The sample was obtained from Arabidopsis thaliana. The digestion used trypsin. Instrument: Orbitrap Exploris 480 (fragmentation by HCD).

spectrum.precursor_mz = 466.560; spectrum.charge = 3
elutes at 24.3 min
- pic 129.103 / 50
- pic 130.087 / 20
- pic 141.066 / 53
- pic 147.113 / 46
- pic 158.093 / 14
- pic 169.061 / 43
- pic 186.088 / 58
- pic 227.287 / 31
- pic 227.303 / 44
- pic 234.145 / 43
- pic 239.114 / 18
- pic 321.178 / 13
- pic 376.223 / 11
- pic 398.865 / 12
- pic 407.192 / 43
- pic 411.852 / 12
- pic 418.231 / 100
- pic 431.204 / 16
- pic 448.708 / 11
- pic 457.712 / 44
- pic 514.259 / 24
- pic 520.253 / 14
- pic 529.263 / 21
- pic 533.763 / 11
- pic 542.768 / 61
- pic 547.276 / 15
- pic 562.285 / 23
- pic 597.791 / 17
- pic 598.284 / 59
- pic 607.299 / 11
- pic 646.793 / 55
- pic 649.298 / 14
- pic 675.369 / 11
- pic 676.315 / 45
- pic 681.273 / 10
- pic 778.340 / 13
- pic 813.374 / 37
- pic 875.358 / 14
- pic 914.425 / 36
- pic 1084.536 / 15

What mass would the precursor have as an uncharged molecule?
From (m/z − 1.00728) × 3 we get 1396.658 Da.

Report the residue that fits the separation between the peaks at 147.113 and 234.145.
The difference is 87.032, which corresponds to serine (S), residue mass 87.032.

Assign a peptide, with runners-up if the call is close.
ANQGLTHEEPSSK 99%

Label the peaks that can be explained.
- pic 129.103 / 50 y(1)-H2O
- pic 130.087 / 20 y(1)-NH3
- pic 141.066 / 53 ?
- pic 147.113 / 46 y(1)
- pic 158.093 / 14 a(2)
- pic 169.061 / 43 b(2)-NH3
- pic 186.088 / 58 b(2)
- pic 227.287 / 31 ?
- pic 227.303 / 44 ?
- pic 234.145 / 43 y(2)
- pic 239.114 / 18 internal TH
- pic 321.178 / 13 y(3)
- pic 376.223 / 11 ?
- pic 398.865 / 12 ?
- pic 407.192 / 43 y(7)++
- pic 411.852 / 12 ?
- pic 418.231 / 100 y(4)
- pic 431.204 / 16 ?
- pic 448.708 / 11 y(8)-H2O++
- pic 457.712 / 44 y(8)++
- pic 514.259 / 24 y(9)++
- pic 520.253 / 14 ?
- pic 529.263 / 21 y(5)-H2O
- pic 533.763 / 11 y(10)-H2O++
- pic 542.768 / 61 y(10)++
- pic 547.276 / 15 y(5)
- pic 562.285 / 23 ?
- pic 597.791 / 17 y(11)-H2O++
- pic 598.284 / 59 y(11)-NH3++
- pic 607.299 / 11 ?
- pic 646.793 / 55 ?
- pic 649.298 / 14 ?
- pic 675.369 / 11 ?
- pic 676.315 / 45 y(6)
- pic 681.273 / 10 ?
- pic 778.340 / 13 ?
- pic 813.374 / 37 y(7)
- pic 875.358 / 14 ?
- pic 914.425 / 36 y(8)
- pic 1084.536 / 15 y(10)

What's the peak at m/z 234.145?
m/z 234.145 is identified as y(2), representing the last 2 residues (SK), charge 1+.

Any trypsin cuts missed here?
Zero.

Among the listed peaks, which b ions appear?
b2.

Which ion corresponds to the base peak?
m/z 418.231, ion y(4), the last 4 residues (PSSK), charge 1+.